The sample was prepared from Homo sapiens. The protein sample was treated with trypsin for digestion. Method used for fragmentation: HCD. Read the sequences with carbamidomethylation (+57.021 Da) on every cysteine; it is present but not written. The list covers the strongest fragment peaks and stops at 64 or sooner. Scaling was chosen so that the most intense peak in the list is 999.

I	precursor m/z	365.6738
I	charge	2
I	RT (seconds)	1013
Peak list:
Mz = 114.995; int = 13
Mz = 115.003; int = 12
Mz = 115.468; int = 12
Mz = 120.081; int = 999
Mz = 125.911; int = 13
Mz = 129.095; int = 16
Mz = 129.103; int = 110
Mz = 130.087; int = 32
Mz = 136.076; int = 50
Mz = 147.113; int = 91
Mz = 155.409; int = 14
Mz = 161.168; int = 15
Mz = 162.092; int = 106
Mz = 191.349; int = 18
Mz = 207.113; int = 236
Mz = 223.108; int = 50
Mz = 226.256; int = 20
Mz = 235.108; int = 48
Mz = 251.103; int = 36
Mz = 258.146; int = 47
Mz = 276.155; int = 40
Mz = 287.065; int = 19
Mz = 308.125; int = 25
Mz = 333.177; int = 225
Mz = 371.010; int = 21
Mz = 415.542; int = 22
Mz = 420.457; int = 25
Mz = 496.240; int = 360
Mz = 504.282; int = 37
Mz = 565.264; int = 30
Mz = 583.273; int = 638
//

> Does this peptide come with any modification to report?
Negative.

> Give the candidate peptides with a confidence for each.
FSYGEK
Estimated confidence: confident, 99%
Runners-up: n/a

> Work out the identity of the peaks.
{"147.113": "y(1) +K", "276.155": "y(2) +E", "333.177": "y(3) +G", "496.240": "y(4) +Y", "583.273": "y(5) +S", "235.108": "b(2) +FS", "129.103": "y(1)-18", "130.087": "y(1)-17", "258.146": "y(2)-18", "565.264": "y(5)-18", "207.113": "a(2)", "223.108": "int(SY-28)", "251.103": "int(SY)", "308.125": "int(SYG)", "120.081": "Imm-F", "136.076": "Imm-Y"}